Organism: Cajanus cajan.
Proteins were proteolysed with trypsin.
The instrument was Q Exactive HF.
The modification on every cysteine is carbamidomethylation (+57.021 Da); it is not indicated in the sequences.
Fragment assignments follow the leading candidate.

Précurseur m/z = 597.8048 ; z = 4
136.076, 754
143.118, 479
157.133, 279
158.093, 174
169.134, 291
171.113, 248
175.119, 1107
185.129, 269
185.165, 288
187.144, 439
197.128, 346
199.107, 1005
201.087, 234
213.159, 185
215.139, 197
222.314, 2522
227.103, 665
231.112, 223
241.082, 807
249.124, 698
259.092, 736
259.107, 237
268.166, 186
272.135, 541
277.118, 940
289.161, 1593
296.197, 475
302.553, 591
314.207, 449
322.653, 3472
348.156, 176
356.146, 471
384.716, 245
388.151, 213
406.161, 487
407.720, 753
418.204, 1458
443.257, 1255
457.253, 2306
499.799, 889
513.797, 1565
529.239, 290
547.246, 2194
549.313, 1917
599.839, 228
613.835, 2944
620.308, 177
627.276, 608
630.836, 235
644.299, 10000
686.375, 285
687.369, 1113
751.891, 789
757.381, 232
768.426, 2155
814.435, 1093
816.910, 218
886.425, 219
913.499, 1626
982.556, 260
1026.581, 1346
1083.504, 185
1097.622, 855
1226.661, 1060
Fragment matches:
y1 +R: 175.119
y2 +N: 289.161
y3 +E: 418.204
y4 +E: 547.246
y5 +P: 644.299
y5^2: 322.653
y6 +I: 757.381
y7 +E: 886.425
b2 +GI: 171.113
b5 +LQH: 549.313
b6 +H: 686.375
b7 +Q: 814.435
b7^2: 407.720
b8 +V: 913.499
b8^2: 457.253
b9 +I: 1026.581
b9^2: 513.797
b10 +A: 1097.622
b11 +E: 1226.661
b11^2: 613.835
b12^2 +F: 687.369
b13^2 +E: 751.891
y1-NH3: 158.093
y2-NH3: 272.135
y4-H2O: 529.239
y5-NH3: 627.276
a2: 143.118
int. IA-CO: 157.133
int. IA: 185.129
int. VI-CO: 185.165
int. PE-CO: 199.107
int. AE: 201.087
int. VI: 213.159
int. PE: 227.103
int. EE-H2O: 241.082
int. EF-CO: 249.124
int. EE: 259.092
int. EF-H2O: 259.107
int. EF: 277.118
int. AEF: 348.156
int. PEE: 356.146
int. EFE-H2O: 388.151
int. EFE: 406.161
Top hit: GILQHHQVIAEFEEIPEENR
ID confidence: almost certain
Mods: none | Explained intensity: 80% | Bonds covered: 16 of 19 | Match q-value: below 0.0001